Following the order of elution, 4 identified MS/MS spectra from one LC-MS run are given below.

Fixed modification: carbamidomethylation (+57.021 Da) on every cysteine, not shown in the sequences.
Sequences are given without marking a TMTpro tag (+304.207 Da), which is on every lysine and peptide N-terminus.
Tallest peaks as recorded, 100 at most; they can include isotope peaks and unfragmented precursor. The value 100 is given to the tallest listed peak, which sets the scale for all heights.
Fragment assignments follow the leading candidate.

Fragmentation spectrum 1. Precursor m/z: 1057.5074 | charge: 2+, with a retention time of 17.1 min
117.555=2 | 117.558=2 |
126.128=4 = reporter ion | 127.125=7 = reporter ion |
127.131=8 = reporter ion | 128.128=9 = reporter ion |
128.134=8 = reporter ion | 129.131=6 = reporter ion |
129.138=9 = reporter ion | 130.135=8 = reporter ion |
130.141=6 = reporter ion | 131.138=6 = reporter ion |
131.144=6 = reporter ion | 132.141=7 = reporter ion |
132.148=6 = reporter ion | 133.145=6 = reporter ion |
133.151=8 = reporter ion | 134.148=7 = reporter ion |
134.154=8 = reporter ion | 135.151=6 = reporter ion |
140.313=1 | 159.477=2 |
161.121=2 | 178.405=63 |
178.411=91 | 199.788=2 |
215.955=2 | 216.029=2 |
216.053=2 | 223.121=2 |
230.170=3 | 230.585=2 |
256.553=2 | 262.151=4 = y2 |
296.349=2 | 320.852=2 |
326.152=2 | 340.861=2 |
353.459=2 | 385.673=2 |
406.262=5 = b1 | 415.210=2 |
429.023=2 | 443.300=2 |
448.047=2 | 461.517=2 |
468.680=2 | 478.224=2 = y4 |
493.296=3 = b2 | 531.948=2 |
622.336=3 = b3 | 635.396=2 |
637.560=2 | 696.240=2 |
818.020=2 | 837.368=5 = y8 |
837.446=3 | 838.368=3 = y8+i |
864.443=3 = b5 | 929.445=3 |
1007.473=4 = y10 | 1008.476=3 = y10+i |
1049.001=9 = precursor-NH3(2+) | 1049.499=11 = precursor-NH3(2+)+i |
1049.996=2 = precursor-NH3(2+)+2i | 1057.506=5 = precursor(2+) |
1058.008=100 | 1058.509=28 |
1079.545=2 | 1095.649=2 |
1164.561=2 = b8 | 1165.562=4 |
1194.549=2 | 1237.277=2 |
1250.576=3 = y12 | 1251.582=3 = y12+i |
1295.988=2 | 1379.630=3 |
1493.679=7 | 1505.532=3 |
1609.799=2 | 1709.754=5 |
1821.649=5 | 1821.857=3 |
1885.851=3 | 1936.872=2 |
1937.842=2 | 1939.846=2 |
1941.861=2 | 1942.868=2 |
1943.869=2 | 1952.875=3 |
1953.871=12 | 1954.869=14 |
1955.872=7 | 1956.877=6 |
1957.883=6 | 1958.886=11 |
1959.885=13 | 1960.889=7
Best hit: TSENQGWGLGTNSSESR, 0.90
Modifications: only the fixed ones; Error: +0.3 ppm; From protein: Ataxin-7-like protein 3 (ATXN7L3, Q14CW9); Residues: 290-306; Protein's organism: Homo sapiens; Precursor neutral mass: 2113.000 Da

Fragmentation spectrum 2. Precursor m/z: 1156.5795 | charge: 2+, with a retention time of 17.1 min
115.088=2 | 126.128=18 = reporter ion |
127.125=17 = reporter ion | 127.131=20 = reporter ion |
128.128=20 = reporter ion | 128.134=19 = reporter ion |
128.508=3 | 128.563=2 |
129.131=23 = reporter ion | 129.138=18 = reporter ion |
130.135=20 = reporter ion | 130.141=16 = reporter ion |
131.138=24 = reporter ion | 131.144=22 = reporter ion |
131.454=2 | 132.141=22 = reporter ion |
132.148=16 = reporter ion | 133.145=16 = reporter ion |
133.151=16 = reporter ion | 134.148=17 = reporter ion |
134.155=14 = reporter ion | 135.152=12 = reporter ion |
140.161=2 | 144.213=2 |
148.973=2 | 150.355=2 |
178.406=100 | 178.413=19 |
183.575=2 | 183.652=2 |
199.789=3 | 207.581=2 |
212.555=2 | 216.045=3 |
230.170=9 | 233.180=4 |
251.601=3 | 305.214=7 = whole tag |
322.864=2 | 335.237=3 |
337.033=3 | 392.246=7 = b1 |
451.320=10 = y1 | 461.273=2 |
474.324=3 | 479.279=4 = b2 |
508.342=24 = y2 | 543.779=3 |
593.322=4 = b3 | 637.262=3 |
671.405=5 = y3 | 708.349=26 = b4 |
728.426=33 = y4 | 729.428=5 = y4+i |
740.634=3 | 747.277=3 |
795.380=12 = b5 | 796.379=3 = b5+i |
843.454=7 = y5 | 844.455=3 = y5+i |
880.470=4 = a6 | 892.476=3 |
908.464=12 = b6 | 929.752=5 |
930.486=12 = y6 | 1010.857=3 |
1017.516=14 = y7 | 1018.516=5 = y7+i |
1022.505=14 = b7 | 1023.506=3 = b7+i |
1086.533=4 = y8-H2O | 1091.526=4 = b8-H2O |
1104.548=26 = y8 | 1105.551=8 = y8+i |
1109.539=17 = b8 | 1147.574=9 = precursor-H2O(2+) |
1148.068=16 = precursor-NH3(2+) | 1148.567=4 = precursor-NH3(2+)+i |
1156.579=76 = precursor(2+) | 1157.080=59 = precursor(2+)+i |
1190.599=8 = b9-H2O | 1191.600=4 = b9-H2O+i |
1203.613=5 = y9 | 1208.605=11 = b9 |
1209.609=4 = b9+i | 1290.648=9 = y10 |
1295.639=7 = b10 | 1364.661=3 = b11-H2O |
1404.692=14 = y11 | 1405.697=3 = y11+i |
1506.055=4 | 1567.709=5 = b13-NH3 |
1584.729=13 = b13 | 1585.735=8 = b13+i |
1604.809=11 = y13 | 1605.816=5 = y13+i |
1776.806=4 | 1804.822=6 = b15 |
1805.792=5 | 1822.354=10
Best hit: SSNDSLNSVSSSDGYGK, 0.99
Modifications: only the fixed ones; Error: +0.8 ppm; From protein: Adenomatous polyposis coli protein (APC, P25054); Residues: 959-975; Protein's organism: Homo sapiens; Precursor neutral mass: 2311.144 Da

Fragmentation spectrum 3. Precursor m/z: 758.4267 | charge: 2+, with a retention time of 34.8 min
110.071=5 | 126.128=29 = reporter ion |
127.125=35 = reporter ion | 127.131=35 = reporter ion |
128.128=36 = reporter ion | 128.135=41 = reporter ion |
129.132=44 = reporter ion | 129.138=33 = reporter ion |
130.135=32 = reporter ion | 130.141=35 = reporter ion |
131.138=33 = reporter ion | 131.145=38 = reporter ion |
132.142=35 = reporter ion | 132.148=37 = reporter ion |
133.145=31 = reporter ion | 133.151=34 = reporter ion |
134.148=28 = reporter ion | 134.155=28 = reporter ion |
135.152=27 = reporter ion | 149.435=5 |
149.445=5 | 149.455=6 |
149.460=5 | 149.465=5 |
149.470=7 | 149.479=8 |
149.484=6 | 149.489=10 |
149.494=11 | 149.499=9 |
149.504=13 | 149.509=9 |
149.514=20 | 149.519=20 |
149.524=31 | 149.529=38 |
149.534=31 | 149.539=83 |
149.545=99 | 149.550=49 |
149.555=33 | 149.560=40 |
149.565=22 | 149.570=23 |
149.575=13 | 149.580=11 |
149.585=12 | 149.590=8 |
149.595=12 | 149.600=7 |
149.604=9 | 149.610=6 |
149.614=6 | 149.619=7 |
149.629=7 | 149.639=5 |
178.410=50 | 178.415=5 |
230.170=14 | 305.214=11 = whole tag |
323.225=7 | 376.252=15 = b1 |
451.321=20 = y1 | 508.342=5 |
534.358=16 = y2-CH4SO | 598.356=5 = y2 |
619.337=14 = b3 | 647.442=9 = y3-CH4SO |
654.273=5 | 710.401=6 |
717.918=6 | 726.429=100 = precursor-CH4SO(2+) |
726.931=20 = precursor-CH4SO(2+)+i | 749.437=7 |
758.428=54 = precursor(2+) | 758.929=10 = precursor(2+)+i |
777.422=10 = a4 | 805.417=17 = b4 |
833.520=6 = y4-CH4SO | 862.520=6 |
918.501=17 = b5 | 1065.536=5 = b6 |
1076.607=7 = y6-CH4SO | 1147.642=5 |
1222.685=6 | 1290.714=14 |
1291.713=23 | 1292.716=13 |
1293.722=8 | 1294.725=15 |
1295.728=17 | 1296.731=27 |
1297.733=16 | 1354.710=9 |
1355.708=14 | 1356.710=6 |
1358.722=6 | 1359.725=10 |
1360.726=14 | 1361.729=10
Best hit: ANEWLM[+15.9949]K, 0.90
Modifications: oxidation on M6; Error: -1.6 ppm; From protein: Myosin-14 (MYH14, Q7Z406); Residues: 607-613; Protein's organism: Homo sapiens; Precursor neutral mass: 1514.839 Da

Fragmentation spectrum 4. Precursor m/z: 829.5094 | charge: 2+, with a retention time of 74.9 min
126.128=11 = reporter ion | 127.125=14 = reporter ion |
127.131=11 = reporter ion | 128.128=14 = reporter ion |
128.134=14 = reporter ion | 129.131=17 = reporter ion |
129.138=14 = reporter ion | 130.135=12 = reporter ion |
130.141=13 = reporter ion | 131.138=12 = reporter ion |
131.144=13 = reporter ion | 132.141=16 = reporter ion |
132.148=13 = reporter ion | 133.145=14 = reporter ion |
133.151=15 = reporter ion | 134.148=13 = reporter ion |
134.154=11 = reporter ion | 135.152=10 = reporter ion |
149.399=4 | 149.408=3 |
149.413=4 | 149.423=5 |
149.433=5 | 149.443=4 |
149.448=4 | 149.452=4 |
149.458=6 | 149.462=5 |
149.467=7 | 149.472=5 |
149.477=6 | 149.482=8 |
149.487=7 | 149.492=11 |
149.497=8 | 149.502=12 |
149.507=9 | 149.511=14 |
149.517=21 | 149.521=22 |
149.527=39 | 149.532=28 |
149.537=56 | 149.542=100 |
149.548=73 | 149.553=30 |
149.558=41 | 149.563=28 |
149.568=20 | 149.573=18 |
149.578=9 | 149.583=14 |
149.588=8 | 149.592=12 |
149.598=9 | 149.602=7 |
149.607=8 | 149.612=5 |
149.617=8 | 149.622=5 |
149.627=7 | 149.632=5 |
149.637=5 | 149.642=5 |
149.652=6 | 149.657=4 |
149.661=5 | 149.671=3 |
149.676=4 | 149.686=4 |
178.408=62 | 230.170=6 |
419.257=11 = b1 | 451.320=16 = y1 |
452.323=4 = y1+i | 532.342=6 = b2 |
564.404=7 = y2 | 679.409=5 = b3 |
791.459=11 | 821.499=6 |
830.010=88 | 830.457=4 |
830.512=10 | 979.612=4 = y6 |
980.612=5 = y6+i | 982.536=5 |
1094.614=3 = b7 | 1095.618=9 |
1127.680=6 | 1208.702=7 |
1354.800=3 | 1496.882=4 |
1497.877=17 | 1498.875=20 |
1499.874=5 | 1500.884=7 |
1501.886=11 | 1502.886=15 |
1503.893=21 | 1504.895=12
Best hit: NIFSNTLLK, 0.90
Modifications: only the fixed ones; Error: -1.0 ppm; From protein: WD repeat-containing protein 62 (WDR62, O43379); Residues: 453-461; Protein's organism: Homo sapiens; Precursor neutral mass: 1657.004 Da

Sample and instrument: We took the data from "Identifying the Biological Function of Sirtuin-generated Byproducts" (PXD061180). In terms of species, the sample is from Homo sapiens. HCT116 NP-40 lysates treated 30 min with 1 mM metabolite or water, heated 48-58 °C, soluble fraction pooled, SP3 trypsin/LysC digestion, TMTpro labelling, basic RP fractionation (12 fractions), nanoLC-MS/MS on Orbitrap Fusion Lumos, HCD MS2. Sample conditions: strain: HCT116; material: cell lysate; extract: soluble fraction after 48-58 °C heat gradient; multiplexed treatments: water control, O-acetyl-ADP-ribose, ADP-ribose, nicotinamide, NAD, AMP (1 mM each). Peptides were produced with trypsin as the protease. MS2 spectra: HCD, acquired on Orbitrap Fusion Lumos.